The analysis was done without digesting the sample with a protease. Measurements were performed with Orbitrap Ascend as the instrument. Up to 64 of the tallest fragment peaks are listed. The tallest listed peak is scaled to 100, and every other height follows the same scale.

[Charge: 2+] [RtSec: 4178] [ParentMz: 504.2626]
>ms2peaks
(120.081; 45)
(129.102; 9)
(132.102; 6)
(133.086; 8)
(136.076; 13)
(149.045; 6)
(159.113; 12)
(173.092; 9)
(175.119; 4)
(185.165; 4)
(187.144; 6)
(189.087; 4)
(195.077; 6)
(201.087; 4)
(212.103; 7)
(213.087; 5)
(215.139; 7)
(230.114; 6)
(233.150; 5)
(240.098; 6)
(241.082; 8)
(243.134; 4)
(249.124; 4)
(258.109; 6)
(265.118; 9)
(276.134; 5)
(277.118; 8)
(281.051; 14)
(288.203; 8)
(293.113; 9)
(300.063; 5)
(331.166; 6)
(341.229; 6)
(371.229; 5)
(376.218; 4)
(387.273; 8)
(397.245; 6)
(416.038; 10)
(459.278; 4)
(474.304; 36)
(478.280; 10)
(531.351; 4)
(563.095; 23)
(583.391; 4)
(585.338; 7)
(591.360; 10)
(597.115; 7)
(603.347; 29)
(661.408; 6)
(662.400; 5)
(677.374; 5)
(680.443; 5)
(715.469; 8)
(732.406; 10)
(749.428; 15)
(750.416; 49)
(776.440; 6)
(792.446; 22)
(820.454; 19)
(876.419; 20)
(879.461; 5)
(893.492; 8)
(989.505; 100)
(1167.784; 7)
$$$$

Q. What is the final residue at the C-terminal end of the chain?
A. Leucine or isoleucine [L/I].

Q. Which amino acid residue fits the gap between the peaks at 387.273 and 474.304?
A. Observed 87.031, residue mass 87.032, matched to serine (S).

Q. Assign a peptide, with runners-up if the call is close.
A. QEFESVRL
Confidence: confident

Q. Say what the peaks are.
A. 750.416 y6, 120.081 Imm-F, 474.304 y4, 603.347 y5, 876.419 b7, 732.406 y6-H2O, 288.203 y2, 241.082 b2-NH3, 387.273 y3, 585.338 y5-H2O, 240.098 b2-H2O, 258.109 b2, 230.114 a2, 132.102 y1, 879.461 y7

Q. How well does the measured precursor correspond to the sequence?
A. The calculated m/z comes out at 504.2615, for an error of +2.3 ppm.

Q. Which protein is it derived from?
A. Ubiquitin carboxyl-terminal hydrolase 47 (USP47, Q96K76), residues 1090 to 1097.

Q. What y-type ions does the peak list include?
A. y1, y2, y3, y4, y5, y6 and y7.